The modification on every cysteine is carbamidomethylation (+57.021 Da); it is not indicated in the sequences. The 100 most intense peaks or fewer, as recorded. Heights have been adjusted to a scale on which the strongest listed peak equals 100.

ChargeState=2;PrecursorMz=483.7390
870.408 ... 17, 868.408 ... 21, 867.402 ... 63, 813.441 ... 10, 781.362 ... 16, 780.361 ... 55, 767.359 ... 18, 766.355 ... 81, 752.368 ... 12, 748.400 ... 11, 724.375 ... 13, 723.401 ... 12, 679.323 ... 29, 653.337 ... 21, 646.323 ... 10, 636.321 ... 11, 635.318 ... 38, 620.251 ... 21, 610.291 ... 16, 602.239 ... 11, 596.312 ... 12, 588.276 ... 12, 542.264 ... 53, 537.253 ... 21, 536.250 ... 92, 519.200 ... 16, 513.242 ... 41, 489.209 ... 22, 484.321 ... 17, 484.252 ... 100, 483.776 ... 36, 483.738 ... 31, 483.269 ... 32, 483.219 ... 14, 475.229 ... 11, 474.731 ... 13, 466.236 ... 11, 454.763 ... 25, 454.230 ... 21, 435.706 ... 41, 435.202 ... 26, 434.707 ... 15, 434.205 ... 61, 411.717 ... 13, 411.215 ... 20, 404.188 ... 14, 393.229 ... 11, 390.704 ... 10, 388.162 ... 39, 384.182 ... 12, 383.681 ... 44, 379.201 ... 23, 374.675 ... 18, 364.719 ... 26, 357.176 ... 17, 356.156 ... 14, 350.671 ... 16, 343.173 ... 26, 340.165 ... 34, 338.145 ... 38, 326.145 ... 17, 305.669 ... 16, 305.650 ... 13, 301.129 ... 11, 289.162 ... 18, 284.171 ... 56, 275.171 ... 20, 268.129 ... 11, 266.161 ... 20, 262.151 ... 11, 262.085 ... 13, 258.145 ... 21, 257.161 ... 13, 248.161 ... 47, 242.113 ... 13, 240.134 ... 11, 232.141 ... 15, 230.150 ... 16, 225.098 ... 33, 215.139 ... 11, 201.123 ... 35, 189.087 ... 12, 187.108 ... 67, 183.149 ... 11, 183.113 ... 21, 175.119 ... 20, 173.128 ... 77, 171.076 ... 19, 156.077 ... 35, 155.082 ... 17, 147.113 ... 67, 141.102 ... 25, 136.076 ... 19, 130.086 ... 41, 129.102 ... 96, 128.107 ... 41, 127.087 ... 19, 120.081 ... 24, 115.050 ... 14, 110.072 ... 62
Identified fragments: y1 +K at 147.113 | y2 +T at 248.161 | y3 +M at 379.201 | y4 +Y at 542.264 | y5 +H at 679.323 | y5++ at 340.165 | y6 +S at 766.355 | y6++ at 383.681 | y7 +T at 867.402 | y7++ at 434.205 | b2 +VT at 201.123 | b5 +SHY at 588.276 | y1-H2O at 129.102 | y1-NH3 at 130.086 | y2-H2O at 230.150 | y6-H2O++ at 374.675 | b2-H2O at 183.113 | a2 at 173.128 | precursor-H2O++ at 474.731 | precursor++ at 483.738 | internal-TSH at 326.145 | internal-SHY at 388.162 | internal-TSHY at 489.209 | internal-SHYM at 519.200 | imm H at 110.072 | imm Y at 136.076 | y6++ isotope at 384.182 | y7++ isotope at 434.707 | precursor-H2O++ isotope at 475.229 | y6 isotope at 767.359 | y7 isotope at 868.408
Candidate sequences:
* VTSHYMTK [near certain, 99%]
Elemental formula: C42H67N11O13S; Theoretical neutral mass: 965.4641 Da; Bond coverage: 7 of 7; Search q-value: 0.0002; Source protein: DNA-directed RNA polymerases I, II, and III subunit RPABC2 (A0A0F7SII9); Location: 62-69; Organism: Phaffia rhodozyma; Measured neutral mass: 965.463 Da; Order not shown by the fragments: none

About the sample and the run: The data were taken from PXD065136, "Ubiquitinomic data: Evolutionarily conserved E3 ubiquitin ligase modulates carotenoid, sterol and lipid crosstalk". The sample analysed here came from Phaffia rhodozyma. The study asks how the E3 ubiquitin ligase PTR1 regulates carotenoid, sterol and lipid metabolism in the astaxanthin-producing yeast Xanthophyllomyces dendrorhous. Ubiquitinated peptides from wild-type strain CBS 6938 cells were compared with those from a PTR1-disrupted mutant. Conditions of this sample: strain: CBS 6938; genotype: wild type; material: cells; time: 12 h culture; extract: K-ε-GG ubiquitin remnant peptide enrichment. Digest: trypsin. The spectra come from Q Exactive HF-X, and fragmentation was by HCD.